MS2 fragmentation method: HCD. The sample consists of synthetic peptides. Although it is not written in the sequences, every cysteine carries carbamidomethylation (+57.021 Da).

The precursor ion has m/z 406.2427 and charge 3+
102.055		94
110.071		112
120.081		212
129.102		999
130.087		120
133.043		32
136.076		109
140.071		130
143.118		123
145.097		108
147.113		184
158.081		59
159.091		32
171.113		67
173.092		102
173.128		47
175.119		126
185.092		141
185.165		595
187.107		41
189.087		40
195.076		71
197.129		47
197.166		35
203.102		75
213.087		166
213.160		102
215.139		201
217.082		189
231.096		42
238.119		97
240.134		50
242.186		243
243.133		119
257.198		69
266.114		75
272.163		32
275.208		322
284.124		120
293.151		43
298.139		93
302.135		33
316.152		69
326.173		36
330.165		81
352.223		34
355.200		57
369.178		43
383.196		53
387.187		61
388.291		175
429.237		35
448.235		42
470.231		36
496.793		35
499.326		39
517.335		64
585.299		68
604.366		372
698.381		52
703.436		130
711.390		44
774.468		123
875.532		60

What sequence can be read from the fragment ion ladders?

The precursor ion (m/z 406.2427, charge 3+) has a neutral mass of 1215.706 Da.

For the y series, read from the C-terminus and start from water plus a proton (19.018):
y1 147.113: +128.095 = K
y2 275.208: +128.095 = K
y3 388.291: +113.083 = L/I
y4 517.335: +129.044 = E
y5 604.366: +87.031 = S
y6 703.436: +99.070 = V
y7 774.468: +71.032 = A
Going from the last y ion to the whole peptide (MH+): 442.25 = a gap that this step does not resolve

From these steps alone: (442.25 Da)AVSELKK. I and L are not distinguished.

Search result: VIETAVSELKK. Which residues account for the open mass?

442.25: VIET, 442.243 by calculation
Calculated mass 1215.707 Da; observed 1215.706 Da.

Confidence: very high
Identified fragments:
- imm. E, 102.055
- y1-H2O, 129.102
- y1-NH3, 130.087
- y1, 147.113
- a2, 185.165
- b2, 213.160
- y2-H2O, 257.198
- TAV internal, 272.163
- y2, 275.208
- ETA-H2O internal, 284.124
- VSE-H2O internal, 298.139
- ETA internal, 302.135
- VSE internal, 316.152
- SEL internal, 330.165
- y6++, 352.223
- AVSE internal, 387.187
- y3, 388.291
- VSEL internal, 429.237
- y4-H2O, 499.326
- y4, 517.335
- y5, 604.366
- y6, 703.436
- y7, 774.468